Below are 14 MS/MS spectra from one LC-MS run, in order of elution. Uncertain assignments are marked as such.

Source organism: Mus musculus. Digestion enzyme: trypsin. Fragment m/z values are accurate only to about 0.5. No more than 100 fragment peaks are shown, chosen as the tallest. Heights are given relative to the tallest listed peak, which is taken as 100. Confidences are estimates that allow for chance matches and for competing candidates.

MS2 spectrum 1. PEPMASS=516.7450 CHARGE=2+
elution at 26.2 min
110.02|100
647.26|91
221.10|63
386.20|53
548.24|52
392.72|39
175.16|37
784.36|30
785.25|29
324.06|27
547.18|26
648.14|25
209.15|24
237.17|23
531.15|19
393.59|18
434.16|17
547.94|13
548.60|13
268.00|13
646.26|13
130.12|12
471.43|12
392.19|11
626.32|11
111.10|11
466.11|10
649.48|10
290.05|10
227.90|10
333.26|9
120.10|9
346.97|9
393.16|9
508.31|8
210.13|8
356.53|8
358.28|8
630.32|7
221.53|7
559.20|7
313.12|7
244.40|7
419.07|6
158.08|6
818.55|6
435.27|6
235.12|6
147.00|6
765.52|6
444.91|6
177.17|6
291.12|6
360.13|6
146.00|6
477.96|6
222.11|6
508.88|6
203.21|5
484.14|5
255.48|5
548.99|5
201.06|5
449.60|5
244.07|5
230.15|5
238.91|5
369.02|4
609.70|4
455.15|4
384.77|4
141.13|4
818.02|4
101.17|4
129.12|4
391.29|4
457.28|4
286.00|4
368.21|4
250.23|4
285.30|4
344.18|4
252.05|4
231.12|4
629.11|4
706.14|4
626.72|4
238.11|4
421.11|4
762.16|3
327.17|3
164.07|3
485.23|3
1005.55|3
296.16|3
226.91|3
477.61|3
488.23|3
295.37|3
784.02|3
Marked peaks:
ion	m/z
y1	175.16
y2	290.05
y4	434.16
y5	548.24
y6	647.26
y6²⁺	324.06
y7	784.36
y7²⁺	392.72
b3	386.20
y1-NH3	158.08
y5-NH3	531.15
y6-NH3	630.32
b3-H2O	368.21
a2	221.10
a3	358.28
H immonium	110.02
F immonium	120.10
y4 isotope	435.27
y6 isotope	648.14
Putative peptide: TFHVNSGN(+0.98)R (99%)

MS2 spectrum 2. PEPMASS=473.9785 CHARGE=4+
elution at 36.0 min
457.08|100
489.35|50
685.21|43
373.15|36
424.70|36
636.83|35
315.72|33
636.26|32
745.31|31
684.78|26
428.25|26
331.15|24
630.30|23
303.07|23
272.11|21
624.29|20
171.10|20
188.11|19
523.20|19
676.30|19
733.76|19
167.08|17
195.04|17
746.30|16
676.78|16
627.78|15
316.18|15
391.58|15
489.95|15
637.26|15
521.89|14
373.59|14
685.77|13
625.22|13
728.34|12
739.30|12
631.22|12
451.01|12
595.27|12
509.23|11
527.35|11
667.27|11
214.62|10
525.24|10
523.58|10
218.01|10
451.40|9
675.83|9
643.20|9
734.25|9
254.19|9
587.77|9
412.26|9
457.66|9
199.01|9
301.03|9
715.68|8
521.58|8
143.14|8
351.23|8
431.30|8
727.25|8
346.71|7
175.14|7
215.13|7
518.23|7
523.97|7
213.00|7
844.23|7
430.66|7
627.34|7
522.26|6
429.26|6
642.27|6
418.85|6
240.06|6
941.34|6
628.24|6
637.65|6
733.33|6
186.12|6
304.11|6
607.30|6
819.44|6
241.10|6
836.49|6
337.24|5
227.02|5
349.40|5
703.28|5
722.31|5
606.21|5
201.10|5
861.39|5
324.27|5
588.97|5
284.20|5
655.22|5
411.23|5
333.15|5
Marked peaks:
ion	m/z
y1	175.14
y2	272.11
y5²⁺	316.18
y6	745.31
y6²⁺	373.15
y7²⁺	430.66
y9²⁺	523.20
y10²⁺	587.77
y11²⁺	636.26
y12²⁺	685.21
y12³⁺	457.08
y13³⁺	489.35
b2	171.10
b3	331.15
b4	428.25
b5	525.24
b8²⁺	424.70
y2-H2O	254.19
y3-NH3	412.26
y6-NH3	728.34
a2	143.14
y6 isotope	746.30
Putative peptide: LGC(+57.02)PPPPEGKDNSDR(+0.98)PR (70%); or LGC(+57.02)PPPPEGKDN(+0.98)SDRPR (25%)

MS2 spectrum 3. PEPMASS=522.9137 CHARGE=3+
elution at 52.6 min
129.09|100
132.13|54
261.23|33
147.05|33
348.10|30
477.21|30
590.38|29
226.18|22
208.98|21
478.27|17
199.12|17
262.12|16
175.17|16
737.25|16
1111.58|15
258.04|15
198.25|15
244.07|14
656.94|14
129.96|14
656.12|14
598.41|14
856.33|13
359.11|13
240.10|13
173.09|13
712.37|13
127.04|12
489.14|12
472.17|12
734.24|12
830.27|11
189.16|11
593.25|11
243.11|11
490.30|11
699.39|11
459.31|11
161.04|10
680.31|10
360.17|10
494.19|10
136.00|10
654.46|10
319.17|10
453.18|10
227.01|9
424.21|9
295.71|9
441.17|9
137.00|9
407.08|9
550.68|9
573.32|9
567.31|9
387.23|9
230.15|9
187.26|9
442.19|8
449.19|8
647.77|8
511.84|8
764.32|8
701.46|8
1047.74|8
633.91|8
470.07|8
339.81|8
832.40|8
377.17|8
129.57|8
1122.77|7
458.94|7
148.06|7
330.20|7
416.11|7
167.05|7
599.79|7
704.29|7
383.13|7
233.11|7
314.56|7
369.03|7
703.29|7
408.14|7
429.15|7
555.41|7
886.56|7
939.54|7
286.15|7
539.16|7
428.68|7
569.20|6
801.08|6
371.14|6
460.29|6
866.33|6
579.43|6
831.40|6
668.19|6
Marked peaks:
ion	m/z
y1	147.05
y2	261.23
y3	348.10
y4	477.21
y5	590.38
y5²⁺	295.71
y6	737.25
y7	866.33
y12²⁺	734.24
b6	701.46
b7	830.27
y1-H2O	129.09
y2-H2O	243.11
y2-NH3	244.07
y3-H2O	330.20
b4-NH3	441.17
b7 isotope	831.40
Putative peptide: VN(+0.98)KDNEEFLESNK (80%); or VNKDN(+0.98)EEFLESNK (15%)

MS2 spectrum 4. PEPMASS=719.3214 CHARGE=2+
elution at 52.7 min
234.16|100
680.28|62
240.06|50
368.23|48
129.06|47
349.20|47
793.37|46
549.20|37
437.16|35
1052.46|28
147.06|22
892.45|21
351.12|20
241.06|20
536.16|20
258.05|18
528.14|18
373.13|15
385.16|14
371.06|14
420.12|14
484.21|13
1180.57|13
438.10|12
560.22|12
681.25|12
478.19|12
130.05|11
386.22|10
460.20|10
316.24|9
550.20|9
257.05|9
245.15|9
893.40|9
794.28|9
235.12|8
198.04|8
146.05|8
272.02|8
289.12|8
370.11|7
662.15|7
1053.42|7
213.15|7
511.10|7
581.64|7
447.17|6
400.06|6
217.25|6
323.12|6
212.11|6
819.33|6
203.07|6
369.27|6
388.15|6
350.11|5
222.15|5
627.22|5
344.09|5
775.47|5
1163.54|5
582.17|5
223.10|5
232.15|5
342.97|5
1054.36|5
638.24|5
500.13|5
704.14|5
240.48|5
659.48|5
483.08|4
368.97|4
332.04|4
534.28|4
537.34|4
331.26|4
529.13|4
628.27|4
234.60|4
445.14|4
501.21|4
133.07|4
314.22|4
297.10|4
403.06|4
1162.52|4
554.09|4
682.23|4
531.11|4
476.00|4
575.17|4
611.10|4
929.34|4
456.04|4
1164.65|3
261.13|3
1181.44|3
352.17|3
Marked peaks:
ion	m/z
y1	147.06
y2	234.16
y3	349.20
y4	478.19
y5	549.20
y6	680.28
y7	793.37
y8	892.45
y9	1052.46
y10	1180.57
b2	258.05
y1-H2O	129.06
y4-H2O	460.20
y10-H2O	1162.52
y10-NH3	1163.54
b2-H2O	240.06
b3-H2O	368.23
b4-H2O	528.14
b5-H2O	627.22
y3 isotope	350.11
y5 isotope	550.20
y6 isotope	681.25
y7 isotope	794.28
y8 isotope	893.40
y9 isotope	1053.42
y10-NH3 isotope	1164.65
y10 isotope	1181.44
Putative peptide: EQQC(+57.02)VIMAEN(+0.98)SK (98%)

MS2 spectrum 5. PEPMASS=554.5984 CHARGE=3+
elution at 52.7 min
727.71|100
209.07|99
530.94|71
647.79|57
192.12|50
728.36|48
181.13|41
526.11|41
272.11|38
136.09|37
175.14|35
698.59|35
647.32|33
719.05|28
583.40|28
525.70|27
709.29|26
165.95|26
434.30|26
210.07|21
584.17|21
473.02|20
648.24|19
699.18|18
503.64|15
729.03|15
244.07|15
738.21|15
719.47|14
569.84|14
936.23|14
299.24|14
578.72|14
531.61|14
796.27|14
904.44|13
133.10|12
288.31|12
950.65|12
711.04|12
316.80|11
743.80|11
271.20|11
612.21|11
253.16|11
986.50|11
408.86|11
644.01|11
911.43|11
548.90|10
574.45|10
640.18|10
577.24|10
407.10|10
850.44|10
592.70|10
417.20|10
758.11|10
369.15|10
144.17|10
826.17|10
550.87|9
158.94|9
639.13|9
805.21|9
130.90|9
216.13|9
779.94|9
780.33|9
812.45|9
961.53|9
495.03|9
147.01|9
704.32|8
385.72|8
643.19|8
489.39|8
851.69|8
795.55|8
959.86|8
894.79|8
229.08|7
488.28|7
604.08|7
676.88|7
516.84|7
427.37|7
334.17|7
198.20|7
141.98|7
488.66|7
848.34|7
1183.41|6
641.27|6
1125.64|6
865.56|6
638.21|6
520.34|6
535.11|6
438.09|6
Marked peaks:
ion	m/z
y1	175.14
y2	288.31
y8²⁺	526.11
y9²⁺	583.40
y10²⁺	647.79
y11²⁺	727.71
y12²⁺	796.27
y12³⁺	530.94
b2	209.07
b3	369.15
b5	612.21
y2-NH3	271.20
y8-H2O²⁺	516.84
a2	181.13
precursor-H2O³⁺	548.90
Y immonium	136.09
Putative peptide: AHC(+57.02)QN(+0.98)RDLSQYIR (95%)

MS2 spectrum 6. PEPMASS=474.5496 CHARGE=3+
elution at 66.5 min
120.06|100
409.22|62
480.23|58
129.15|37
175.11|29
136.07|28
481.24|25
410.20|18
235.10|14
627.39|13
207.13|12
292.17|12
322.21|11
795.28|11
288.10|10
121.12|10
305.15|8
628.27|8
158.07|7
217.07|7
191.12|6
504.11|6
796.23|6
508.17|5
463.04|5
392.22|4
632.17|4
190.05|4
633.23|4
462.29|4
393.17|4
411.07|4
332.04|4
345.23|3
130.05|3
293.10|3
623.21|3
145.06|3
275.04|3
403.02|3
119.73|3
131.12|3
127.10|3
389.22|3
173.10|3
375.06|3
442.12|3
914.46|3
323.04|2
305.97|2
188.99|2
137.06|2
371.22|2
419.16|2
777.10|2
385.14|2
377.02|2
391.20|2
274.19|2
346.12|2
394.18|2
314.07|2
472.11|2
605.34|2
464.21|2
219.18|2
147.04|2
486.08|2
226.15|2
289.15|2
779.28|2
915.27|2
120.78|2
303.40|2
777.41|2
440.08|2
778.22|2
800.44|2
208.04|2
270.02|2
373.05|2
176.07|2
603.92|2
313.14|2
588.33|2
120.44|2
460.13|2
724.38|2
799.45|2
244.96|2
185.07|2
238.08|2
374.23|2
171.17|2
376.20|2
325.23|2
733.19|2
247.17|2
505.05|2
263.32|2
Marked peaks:
ion	m/z
y1	175.11
y2	322.21
y3	409.22
y4	480.23
y5	627.39
y8	914.46
b2	292.17
b4	508.17
b5	623.21
b7	795.28
y1-NH3	158.07
y2-NH3	305.15
y4-H2O	462.29
b2-H2O	274.19
F immonium	120.06
Y immonium	136.07
y3 isotope	410.20
y4 isotope	481.24
b7 isotope	796.23
y8 isotope	915.27
Putative peptide: YKTDN(+0.98)GDFASFR (95%)

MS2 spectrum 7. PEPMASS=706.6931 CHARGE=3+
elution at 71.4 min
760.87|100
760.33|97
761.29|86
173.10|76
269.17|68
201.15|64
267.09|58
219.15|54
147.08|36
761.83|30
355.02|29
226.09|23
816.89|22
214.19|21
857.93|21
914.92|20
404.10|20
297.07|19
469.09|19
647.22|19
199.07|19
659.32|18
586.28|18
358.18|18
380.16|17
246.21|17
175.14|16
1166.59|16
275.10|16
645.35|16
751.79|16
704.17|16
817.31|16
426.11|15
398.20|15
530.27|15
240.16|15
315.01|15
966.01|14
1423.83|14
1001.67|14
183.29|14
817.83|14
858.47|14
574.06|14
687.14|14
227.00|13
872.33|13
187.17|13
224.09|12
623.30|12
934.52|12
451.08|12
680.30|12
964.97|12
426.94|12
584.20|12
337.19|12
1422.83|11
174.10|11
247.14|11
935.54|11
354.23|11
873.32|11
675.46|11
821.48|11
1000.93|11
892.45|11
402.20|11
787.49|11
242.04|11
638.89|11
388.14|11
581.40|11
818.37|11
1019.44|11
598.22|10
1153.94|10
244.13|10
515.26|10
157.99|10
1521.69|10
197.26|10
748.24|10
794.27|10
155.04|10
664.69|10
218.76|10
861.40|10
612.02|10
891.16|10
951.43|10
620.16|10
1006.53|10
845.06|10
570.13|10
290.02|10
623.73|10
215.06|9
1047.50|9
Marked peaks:
ion	m/z
y1	147.08
y2	246.21
y4	402.20
y5	530.27
y6	659.32
y7	787.49
y8	934.52
y11²⁺	647.22
y12	1422.83
y13²⁺	760.87
y14²⁺	816.89
b2	201.15
b5	598.22
b13²⁺	794.27
b14²⁺	858.47
a2	173.10
Putative peptide: AERQLPEQC(+57.02)AFKEQGVVK selected as M+1 (40%); or AERQLPEQ(+0.98)C(+57.02)AFKEQGVVK (25%); or AERQ(+0.98)LPEQC(+57.02)AFKEQGVVK (20%)

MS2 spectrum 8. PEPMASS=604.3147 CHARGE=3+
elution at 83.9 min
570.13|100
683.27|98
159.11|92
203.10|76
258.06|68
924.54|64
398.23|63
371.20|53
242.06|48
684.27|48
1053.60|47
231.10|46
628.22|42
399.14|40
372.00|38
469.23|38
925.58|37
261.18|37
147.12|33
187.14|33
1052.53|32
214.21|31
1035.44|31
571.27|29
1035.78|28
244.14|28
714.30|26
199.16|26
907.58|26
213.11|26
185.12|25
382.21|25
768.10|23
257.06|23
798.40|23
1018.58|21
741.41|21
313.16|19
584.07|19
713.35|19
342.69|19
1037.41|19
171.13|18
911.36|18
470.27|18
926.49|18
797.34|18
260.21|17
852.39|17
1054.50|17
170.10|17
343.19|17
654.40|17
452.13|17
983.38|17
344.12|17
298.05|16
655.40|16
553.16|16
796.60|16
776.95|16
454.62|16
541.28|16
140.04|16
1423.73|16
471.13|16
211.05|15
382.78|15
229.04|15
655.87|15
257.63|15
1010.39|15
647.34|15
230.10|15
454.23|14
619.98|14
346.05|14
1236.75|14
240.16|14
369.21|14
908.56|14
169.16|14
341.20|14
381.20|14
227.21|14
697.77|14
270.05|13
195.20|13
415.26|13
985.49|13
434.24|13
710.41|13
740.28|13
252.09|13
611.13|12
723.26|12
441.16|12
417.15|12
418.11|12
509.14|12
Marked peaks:
ion	m/z
y1	147.12
y2	261.18
y3	398.23
y4	469.23
y5	570.13
y6	683.27
y7	796.60
y8	924.54
y9	1052.53
y11	1236.75
y12²⁺	654.40
b2	159.11
b3	260.21
y2-NH3	244.14
y3-NH3	381.20
b7-H2O	628.22
b4-H2O or b8-H2O²⁺	371.20
y5 isotope	571.27
y6 isotope	684.27
y8 isotope	925.58
Putative peptide: SATEN(+0.98)AAIQQLITAHNK (30%); or SATENAAIQ(+0.98)QLITAHNK (25%); or SATENAAIQQ(+0.98)LITAHNK (25%); or SATENAAIQQLITAHN(+0.98)K (5%)

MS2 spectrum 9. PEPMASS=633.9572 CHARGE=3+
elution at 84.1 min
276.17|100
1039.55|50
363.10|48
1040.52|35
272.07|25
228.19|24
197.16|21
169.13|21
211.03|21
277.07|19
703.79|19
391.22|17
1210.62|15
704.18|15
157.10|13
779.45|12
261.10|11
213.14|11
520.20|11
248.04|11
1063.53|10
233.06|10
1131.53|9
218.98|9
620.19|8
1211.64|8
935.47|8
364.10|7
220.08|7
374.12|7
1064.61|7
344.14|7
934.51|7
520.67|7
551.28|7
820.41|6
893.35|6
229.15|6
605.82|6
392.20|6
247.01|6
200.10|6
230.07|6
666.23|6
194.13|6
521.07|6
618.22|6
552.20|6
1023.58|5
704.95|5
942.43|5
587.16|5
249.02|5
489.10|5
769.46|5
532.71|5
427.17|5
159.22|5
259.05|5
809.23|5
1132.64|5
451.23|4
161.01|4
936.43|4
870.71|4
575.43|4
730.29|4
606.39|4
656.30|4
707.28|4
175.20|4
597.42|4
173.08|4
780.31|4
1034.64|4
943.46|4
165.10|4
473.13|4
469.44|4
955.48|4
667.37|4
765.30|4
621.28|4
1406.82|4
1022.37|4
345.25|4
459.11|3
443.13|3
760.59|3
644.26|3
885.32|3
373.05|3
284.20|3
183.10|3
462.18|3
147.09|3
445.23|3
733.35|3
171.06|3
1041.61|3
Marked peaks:
ion	m/z
y1	175.20
y2	276.17
y3	391.22
y5	620.19
y6	733.35
y7	820.41
y8	934.51
y9	1063.53
y10	1210.62
y10²⁺	605.82
y12	1406.82
y12²⁺	703.79
y13²⁺	769.46
b2	248.04
b3	363.10
y1-H2O	157.10
y3-NH3	374.12
b3 isotope	364.10
y5 isotope	621.28
y9 isotope	1064.61
y10 isotope	1211.64
Putative peptide: SC(+57.02)DMPVFENSITKN(+0.98)TR (98%)

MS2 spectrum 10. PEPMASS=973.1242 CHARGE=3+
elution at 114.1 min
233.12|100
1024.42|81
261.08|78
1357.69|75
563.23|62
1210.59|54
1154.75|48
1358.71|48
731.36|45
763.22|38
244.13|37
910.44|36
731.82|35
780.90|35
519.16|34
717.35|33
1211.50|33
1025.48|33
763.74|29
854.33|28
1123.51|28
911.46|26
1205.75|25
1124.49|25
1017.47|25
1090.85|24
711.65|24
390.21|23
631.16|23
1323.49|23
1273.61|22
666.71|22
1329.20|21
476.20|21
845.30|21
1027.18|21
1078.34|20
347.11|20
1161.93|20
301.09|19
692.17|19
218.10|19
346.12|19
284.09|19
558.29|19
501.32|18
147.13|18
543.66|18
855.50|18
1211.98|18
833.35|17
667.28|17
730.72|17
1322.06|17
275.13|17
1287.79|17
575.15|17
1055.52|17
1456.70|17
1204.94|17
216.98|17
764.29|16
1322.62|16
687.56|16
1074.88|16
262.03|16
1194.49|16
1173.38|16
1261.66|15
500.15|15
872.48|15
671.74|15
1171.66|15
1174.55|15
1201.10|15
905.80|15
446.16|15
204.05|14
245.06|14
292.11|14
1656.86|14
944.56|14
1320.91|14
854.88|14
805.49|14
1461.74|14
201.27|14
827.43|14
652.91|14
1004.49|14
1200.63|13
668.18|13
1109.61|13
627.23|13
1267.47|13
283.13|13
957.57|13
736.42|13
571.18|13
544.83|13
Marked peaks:
ion	m/z
y1	147.13
y2	218.10
y3	347.11
y4	476.20
y5	563.23
y6	692.17
y7	763.22
y8	910.44
y9	1024.42
y10	1123.51
y11	1210.59
y12	1357.69
y13	1456.70
y15	1656.86
y23²⁺	1329.20
b2	261.08
b3	390.21
b4	519.16
b7	833.35
b10	1261.66
b11²⁺	666.71
b12	1461.74
b12²⁺	731.36
b13²⁺	780.90
b14²⁺	854.33
b17²⁺	1004.49
b18²⁺	1078.34
a2	233.12
y8 isotope	911.46
y9 isotope	1025.48
y10 isotope	1124.49
y11 isotope	1211.50
y12 isotope	1358.71
Putative peptide: FLEEAKN(+0.98)HYQAEVFSVNFAESEEAK (95%); or FLEEAKNHYQ(+0.98)AEVFSVNFAESEEAK (5%)

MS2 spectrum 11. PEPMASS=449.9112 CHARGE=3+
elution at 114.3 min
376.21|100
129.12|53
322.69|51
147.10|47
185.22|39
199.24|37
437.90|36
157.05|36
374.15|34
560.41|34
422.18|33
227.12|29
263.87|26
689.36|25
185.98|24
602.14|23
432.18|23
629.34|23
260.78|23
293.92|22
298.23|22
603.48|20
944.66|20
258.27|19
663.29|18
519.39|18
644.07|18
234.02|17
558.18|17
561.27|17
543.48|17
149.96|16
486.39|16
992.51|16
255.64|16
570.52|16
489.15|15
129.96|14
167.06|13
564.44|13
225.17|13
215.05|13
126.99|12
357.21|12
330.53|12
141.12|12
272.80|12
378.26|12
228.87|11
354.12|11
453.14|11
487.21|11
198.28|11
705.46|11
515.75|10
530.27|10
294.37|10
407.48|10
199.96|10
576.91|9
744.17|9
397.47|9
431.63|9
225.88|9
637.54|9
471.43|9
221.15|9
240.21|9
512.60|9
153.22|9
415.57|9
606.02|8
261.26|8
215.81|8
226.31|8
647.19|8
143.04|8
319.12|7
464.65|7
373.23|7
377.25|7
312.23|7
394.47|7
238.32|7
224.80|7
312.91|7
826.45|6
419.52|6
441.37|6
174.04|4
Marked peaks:
ion	m/z
y1	147.10
y3	261.26
y4	376.21
y5	489.15
y6	560.41
y7	689.36
b2	227.12
y1-H2O	129.12
a2	199.24
a3	312.23
y4 isotope	377.25
Putative peptide: LLLATM(+15.99)EALN(+0.98)GGK (98%)

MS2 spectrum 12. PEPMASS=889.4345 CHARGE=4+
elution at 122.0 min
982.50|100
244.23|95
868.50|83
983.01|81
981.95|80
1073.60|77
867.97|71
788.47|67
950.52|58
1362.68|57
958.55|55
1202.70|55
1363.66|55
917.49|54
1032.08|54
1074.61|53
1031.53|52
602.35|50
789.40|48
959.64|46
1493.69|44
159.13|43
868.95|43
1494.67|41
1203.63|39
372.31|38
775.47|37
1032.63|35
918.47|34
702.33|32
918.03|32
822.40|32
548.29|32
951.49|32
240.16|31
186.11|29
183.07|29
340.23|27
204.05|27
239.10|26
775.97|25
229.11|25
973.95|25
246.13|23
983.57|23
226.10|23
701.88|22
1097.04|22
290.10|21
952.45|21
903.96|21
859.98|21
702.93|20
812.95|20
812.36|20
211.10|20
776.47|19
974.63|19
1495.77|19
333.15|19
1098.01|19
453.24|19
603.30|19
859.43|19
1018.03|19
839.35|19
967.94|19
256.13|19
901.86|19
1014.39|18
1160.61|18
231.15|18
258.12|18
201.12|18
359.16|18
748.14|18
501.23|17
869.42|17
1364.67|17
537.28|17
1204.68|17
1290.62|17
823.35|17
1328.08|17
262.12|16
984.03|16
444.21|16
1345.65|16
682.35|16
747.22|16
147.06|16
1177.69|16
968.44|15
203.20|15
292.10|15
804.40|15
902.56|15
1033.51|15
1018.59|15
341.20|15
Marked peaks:
ion	m/z
y1	147.06
y2	244.23
y3	372.31
y4	501.23
y5	602.35
y6	788.47
y8	958.55
y9	1073.60
y9²⁺	537.28
y10	1202.70
y11	1362.68
y12	1493.69
b2	256.13
b4	548.29
b6	822.40
b7	950.52
b9	1160.61
b11²⁺	701.88
b12²⁺	775.47
b14²⁺	867.97
b15²⁺	917.49
b16²⁺	981.95
b17²⁺	1031.53
b18²⁺	1097.04
y11-NH3	1345.65
b6-H2O or b13²⁺	804.40
W immonium	159.13
y5 isotope	603.30
b6 isotope	823.35
b7 isotope	951.49
y9 isotope	1074.61
y10 isotope	1203.63
y11 isotope	1363.66
y12 isotope	1494.67
Putative peptide: VRYEC(+57.02)NKPLELFGQVEVMC(+57.02)EN(+0.98)GIWTEKPK (95%)

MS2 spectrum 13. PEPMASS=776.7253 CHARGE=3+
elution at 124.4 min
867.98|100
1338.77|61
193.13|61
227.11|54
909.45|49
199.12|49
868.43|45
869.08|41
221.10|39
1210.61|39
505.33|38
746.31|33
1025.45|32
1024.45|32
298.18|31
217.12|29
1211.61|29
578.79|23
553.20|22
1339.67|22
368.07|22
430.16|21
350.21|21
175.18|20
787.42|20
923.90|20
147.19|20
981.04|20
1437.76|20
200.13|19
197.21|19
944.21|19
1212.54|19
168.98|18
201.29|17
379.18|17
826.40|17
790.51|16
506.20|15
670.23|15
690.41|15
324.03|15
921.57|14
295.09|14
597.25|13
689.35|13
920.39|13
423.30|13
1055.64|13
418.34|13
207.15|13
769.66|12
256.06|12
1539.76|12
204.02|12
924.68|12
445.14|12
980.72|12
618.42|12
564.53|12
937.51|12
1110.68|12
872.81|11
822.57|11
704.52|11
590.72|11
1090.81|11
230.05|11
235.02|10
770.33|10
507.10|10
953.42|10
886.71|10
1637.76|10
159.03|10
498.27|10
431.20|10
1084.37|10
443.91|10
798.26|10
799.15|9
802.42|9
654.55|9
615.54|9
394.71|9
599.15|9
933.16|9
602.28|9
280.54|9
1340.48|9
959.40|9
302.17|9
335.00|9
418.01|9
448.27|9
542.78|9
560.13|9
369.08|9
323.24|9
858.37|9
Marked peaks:
ion	m/z
y1	175.18
y4	418.34
y5	505.33
y6	618.42
y7	689.35
y8	746.31
y9	909.45
y10	1024.45
y11	1210.61
y12	1338.77
y13	1437.76
y16²⁺	867.98
y18²⁺	981.04
b2	221.10
b3	368.07
b7	790.51
b10²⁺	560.13
a2	193.13
W immonium	159.03
y5 isotope	506.20
y11 isotope	1211.61
y12 isotope	1339.67
Putative peptide: GYFPEPVTVKWN(+0.98)YGALSSGVR (99%)

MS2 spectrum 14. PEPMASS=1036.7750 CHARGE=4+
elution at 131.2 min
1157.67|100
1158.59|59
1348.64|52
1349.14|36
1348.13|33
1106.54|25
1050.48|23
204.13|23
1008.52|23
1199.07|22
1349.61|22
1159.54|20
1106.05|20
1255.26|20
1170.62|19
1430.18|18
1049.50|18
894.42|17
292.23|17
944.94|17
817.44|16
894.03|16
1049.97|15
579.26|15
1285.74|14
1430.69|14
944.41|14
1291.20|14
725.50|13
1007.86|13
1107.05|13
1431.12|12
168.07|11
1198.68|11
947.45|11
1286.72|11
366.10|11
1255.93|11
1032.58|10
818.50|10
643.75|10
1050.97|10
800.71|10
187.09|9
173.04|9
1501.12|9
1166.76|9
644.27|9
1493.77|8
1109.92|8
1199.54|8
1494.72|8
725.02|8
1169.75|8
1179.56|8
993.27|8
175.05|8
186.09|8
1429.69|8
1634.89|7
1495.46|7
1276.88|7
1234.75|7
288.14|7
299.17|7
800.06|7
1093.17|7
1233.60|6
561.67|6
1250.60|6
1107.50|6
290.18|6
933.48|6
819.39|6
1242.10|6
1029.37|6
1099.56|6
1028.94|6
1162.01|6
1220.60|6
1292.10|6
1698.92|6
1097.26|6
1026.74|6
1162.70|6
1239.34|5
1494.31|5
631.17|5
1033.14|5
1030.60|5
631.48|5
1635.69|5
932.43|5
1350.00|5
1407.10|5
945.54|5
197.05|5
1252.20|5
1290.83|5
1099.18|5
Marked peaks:
ion	m/z
y1	175.05
y2	288.14
y5	631.48
y7	817.44
y8	932.43
y10	1157.67
y11	1285.74
y11²⁺	643.75
y12²⁺	725.02
y14	1634.89
y27³⁺	1008.52
b2	187.09
b6	644.27
b10	1234.75
b15²⁺	894.03
b16²⁺	944.94
b18²⁺	1049.50
b19²⁺	1106.54
b21²⁺	1199.07
b22²⁺	1255.26
b23²⁺	1290.83
b24²⁺	1348.64
b25²⁺	1430.18
b26²⁺	1493.77
b29³⁺	1109.92
b19-H2O²⁺	1097.26
y7 isotope	818.50
y10 isotope	1158.59
y11 isotope	1286.72
Putative peptide: DAGDREYWQLLRAPDTPLLQGIADYKPQDGETIELR selected as M+1 (70%); or DAGDREYWQLLRAPDTPLLQ(+0.98)GIADYKPQDGETIELR (25%)